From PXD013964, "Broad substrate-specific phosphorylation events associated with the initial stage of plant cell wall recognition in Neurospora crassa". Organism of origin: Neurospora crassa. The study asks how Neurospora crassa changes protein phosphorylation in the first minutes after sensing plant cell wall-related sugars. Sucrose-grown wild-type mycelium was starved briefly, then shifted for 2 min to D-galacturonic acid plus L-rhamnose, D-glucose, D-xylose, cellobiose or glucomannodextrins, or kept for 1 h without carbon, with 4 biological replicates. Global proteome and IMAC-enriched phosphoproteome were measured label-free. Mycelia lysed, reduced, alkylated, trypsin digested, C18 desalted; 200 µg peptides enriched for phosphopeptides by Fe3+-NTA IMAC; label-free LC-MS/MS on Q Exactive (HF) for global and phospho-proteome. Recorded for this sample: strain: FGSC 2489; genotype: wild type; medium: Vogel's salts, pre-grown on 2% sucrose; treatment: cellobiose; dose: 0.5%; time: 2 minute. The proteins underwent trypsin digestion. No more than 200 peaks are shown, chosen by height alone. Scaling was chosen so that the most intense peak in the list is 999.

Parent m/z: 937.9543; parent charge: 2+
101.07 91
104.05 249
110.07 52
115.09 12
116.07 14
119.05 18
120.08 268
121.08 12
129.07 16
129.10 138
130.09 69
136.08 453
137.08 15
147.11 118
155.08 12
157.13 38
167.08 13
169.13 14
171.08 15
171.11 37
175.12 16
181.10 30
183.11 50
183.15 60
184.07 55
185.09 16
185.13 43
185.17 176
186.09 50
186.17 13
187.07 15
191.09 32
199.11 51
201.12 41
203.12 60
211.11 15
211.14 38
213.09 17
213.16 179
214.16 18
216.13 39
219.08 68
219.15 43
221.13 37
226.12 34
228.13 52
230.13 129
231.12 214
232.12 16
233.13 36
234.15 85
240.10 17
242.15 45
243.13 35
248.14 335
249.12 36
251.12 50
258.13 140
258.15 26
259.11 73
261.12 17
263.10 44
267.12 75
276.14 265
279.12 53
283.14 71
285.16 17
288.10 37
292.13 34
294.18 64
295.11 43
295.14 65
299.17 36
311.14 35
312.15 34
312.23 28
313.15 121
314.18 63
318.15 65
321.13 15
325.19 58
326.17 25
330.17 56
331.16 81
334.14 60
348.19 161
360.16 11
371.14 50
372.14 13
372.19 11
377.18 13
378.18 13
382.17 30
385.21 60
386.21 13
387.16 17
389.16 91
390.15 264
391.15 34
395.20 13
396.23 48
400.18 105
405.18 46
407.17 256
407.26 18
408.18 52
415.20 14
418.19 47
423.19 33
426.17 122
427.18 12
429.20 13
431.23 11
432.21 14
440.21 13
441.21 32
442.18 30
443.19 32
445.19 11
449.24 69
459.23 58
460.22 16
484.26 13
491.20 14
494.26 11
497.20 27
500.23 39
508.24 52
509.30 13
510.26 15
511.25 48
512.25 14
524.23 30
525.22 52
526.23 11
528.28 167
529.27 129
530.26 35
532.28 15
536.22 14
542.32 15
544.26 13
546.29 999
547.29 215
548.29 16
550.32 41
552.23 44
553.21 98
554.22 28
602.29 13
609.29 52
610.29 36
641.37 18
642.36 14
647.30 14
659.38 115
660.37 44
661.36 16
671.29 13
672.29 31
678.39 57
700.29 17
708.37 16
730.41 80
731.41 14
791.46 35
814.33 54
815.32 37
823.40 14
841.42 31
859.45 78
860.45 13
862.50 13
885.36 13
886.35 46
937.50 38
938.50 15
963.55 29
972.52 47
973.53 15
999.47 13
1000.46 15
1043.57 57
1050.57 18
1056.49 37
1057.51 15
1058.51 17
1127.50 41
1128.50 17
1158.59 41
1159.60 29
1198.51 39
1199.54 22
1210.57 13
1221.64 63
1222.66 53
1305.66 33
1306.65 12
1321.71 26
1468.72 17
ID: QFMYFDALEALPTNSK
Probability correct: 99%
Mods: none; Error: +1.1 ppm; Intensity explained: 65%; Bonds covered: 14 of 15; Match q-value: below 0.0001; Precursor neutral mass: 1873.894 Da
Peak assignments: 546.29 = y(5); 136.08 = imm(Y); 248.14 = a(2); 120.08 = imm(F); 276.14 = b(2); 390.15 = b(3)-NH3; 407.17 = b(3); 104.05 = imm(M); 547.29 = y(5) isotope; 528.28 = y(5)-H2O; 348.19 = y(3); 258.13 = b(2)-H2O; 129.10 = y(1)-H2O; 529.27 = y(5)-NH3; 426.17 = internal YFD; 313.15 = internal PTN; 147.11 = y(1); 659.38 = y(6); 400.18 = internal PTNS; 553.21 = b(4)-NH3; 389.16 = b(3)-H2O; 101.07 = a(1); 234.15 = y(2); 331.16 = y(3)-NH3; 730.41 = y(7); 859.45 = y(8); 267.12 = internal MY-CO; 259.11 = b(2)-NH3; 283.14 = internal YF-CO; 130.09 = y(1)-NH3; 449.24 = y(4); 295.14 = internal PTN-H2O; 183.15 = internal LP-CO; 385.21 = internal ALEA; 334.14 = internal FDA; 1043.57 = y(10); 330.17 = y(3)-H2O; 814.33 = b(6)-H2O; 279.12 = internal FM; 408.18 = b(3) isotope; 199.11 = internal PT; 251.12 = internal FM-CO; 972.52 = y(9); 886.35 = b(7)-NH3; 263.10 = internal FD; 552.23 = b(4)-H2O; 295.11 = internal MY; 185.13 = internal AL; 1158.59 = y(11); 1127.50 = b(9)-H2O; 1198.51 = b(10)-H2O; 216.13 = y(2)-H2O; 157.13 = internal AL-CO; 211.14 = internal LP; 815.32 = b(6)-NH3; 171.11 = internal PT-CO; 311.14 = internal YF; 243.13 = internal LE; 391.15 = b(3)-NH3 isotope; 1305.66 = y(12); 442.18 = internal FMY; 181.10 = internal PT-H2O; 1159.60 = y(11) isotope; 497.20 = internal YFDA; 641.37 = y(6)-H2O; 700.29 = b(5)-NH3; 1468.72 = y(13); 1128.50 = b(9)-H2O isotope; 548.29 = y(5) 2nd isotope; 187.07 = internal DA; 973.53 = y(9) isotope; 137.08 = imm(Y) isotope; 432.21 = y(4)-NH3; 731.41 = y(7) isotope; 885.36 = b(7)-H2O; 429.20 = internal DALE; 860.45 = y(8) isotope; 121.08 = imm(F) isotope; 431.23 = y(4)-H2O